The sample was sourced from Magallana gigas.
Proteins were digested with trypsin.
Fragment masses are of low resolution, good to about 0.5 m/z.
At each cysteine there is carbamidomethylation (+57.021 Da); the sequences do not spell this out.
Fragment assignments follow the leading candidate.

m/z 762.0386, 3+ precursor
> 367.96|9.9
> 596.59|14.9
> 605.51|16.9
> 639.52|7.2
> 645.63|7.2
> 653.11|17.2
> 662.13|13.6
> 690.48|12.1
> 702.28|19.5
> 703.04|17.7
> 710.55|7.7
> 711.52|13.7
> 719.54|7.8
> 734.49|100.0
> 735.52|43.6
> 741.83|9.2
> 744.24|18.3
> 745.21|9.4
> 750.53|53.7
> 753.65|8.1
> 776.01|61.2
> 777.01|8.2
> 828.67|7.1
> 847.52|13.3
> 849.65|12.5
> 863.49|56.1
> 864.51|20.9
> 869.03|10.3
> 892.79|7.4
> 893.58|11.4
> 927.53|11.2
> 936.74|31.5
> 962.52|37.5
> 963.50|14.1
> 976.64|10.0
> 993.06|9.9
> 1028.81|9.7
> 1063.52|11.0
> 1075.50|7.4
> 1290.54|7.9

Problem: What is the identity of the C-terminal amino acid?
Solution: That is arginine (R).

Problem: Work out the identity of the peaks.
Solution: 734.49 -> y6, 367.96 -> y6++, 863.49 -> y7 +E, 976.64 -> y8 +L, 662.13 -> y12++, 741.83 -> y13++ +C, 849.65 -> y16++ +GSA, 892.79 -> y17++ +S, 936.74 -> y18++ +S, 993.06 -> y19++ +L, 1028.81 -> y20++ +A, 962.52 -> b10, 1063.52 -> b11 +T, 711.52 -> b15++, 776.01 -> b16++ +E, 653.11 -> y12-H2O++, 927.53 -> y18-H2O++, 1290.54 -> b14-H2O, 702.28 -> b15-H2O++, 735.52 -> y6 isotope, 864.51 -> y7 isotope, 963.50 -> b10 isotope

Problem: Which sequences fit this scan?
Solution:
  DIALSSGSACTSASLEPSYVLR (prob. 99%)

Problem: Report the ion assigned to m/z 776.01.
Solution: For m/z 776.01, the assignment is b16++: the first 16 residues (DIALSSGSACTSASLE), charge 2+.

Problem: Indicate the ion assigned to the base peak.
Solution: m/z 734.49 is assigned as y6, that is, the last 6 residues (PSYVLR), charge 1+.

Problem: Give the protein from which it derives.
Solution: cysteine desulfurase (CGI_10010415, K1QKG9), residues 382 to 403; the same sequence is also encoded elsewhere (other genes: 2).